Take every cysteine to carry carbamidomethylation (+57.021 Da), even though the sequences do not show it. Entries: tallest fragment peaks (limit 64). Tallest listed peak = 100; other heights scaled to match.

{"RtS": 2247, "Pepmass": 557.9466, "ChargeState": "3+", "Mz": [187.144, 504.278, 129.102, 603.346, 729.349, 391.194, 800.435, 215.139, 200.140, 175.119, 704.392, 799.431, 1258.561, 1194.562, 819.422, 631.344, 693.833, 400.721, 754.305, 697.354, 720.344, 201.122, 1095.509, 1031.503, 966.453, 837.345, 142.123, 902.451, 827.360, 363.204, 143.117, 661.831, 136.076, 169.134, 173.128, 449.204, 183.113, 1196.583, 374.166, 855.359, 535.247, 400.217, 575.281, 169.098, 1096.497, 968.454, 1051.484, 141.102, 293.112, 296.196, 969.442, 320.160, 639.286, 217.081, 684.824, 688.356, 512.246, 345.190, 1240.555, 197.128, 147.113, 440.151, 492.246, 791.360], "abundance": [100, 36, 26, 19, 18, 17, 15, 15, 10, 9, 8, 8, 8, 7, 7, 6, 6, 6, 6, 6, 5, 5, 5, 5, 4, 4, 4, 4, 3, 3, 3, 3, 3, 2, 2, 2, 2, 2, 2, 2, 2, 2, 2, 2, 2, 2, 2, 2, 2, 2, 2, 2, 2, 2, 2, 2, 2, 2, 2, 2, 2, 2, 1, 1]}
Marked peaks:
136.076 → immonium Y
173.128 → int(TV-28)
175.119 → y1
183.113 → int(TV-18)
187.144 → a2
197.128 → b2-18
200.140 → int(AK)
201.122 → int(TV)
215.139 → b2
217.081 → int(DT)
293.112 → int(YE)
363.204 → int(AKY)
374.166 → y3-17
391.194 → y3
440.151 → int(YEM[Oxidation])
492.246 → int(AKYE)
504.278 → y4
535.247 → b9^2+
603.346 → y5
661.831 → y11-64^2+
684.824 → y11-18^2+
693.833 → y11^2+
697.354 → y12-64^2+
704.392 → y6
720.344 → y12-18^2+
729.349 → y12^2+
819.422 → y7
966.453 → y8
1031.503 → y9-64
1051.484 → b9-18
1095.509 → y9
1194.562 → y10-64
1240.555 → y10-18
1258.561 → y10
ID: TIAKYEM[Oxidation]DTVLSER
Posterior probability: 99%
Mods: oxidation on M7; Molecular formula: C71H118N18O26S; Monoisotopic mass: 1670.8185 Da; Error: -0.3 ppm; Explained intensity: 73%; From protein: NTR domain-containing protein (A0A8C4F0G1); Protein positions: 227-240; Protein's organism: Dicentrarchus labrax; Residues the ladder does not order: T1-I2, S12-E13

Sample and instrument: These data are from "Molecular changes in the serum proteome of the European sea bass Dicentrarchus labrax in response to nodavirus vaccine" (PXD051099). Organism of origin: Dicentrarchus labrax. Recorded for this sample: material: blood serum. Proteins were proteolysed with trypsin. MS instrument: Orbitrap Exploris 480.